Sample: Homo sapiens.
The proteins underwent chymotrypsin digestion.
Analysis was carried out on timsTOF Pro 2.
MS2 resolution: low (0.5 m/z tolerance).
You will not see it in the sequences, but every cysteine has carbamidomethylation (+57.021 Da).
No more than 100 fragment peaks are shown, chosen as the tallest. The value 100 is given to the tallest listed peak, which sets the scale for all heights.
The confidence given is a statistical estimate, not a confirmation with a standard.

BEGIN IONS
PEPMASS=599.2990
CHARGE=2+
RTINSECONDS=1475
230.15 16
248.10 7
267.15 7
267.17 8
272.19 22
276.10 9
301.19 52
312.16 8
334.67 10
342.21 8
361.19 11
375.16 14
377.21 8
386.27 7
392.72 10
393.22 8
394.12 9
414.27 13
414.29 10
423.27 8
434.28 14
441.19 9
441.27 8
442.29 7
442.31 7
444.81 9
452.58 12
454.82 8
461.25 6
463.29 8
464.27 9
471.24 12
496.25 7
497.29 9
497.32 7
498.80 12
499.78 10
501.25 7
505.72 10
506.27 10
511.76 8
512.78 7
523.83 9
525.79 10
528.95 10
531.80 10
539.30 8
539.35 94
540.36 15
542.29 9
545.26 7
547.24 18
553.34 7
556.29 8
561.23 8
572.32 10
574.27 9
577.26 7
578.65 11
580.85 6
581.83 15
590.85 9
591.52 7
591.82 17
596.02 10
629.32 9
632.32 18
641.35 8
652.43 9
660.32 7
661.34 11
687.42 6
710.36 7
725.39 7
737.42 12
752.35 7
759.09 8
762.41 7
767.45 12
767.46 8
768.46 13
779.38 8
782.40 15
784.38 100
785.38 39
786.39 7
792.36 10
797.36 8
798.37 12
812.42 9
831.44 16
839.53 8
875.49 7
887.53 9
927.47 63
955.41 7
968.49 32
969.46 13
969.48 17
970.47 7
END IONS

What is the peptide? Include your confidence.
  TQALPDMVVSH, probability 99%

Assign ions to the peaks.
784.38 y7, 301.19 b3, 785.38 y7 iso1, 968.49 y9, 230.15 b2, 414.27 b4, 969.46 y9 iso1, 572.32 y5, 392.72 y7^2, 441.19 y4, 342.21 y3, 423.27 y4-H2O, 386.27 a4, 687.42 y6

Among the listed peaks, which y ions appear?
y3, y4, y5, y6, y7 and y9.

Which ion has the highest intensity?
Ion y7 is the peak at m/z 784.38: the last 7 residues (PDMVVSH), charge 1+.